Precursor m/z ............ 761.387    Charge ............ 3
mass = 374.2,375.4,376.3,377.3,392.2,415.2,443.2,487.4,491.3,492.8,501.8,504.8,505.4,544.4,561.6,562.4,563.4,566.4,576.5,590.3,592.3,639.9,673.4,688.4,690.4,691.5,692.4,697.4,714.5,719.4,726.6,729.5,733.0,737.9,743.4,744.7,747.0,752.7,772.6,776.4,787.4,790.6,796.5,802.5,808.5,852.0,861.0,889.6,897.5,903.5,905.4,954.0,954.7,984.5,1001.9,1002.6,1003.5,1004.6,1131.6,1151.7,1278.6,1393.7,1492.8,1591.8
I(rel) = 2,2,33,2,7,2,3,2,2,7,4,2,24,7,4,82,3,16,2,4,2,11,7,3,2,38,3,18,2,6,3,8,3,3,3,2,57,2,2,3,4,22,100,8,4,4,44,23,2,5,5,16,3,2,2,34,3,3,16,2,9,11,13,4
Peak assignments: 376.3 y1, 377.3 y1 isotope, 501.8 b8++, 505.4 y2, 544.4 y3-H2O, 562.4 y3, 563.4 y3 isotope, 566.4 b9++, 639.9 b10++, 688.4 b11-H2O++, 691.5 y4, 692.4 y4 isotope, 697.4 b11++, 737.9 b12-H2O++, 747.0 b12++, 787.4 b13-H2O++, 790.6 y5, 796.5 b13++, 802.5 b6, 852.0 b14-H2O++, 861.0 b14++, 889.6 y6, 903.5 b7, 954.0 b16++, 1002.6 b8, 1003.5 b8 isotope, 1004.6 y7, 1131.6 b9, 1151.7 y8, 1278.6 b10, 1393.7 b11, 1492.8 b12, 1591.8 b13
Top hit: [TMT6plex]-S[Formyl]VGDGETVEFDVVEGEK[TMT6plex] - 40% or [TMT6plex]-SVGDGET[Formyl]VEFDVVEGEK[TMT6plex] - 25%

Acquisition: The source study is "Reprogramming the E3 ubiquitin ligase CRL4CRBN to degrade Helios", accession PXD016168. organism=Homo sapiens. Recorded for this sample: run type: fraction series; strain: Jurkat; material: cells; health: T-cell acute lymphoblastic leukemia cell line; time: 4 hours; tmt channels: vehicle (DMSO) x3, ALV1 1 µM, ALV2 1 µM; fraction: 14. Digested with trypsin. Mass spectrometer Orbitrap Fusion Lumos, fragmentation CID. Fragment tolerance: 0.5 m/z.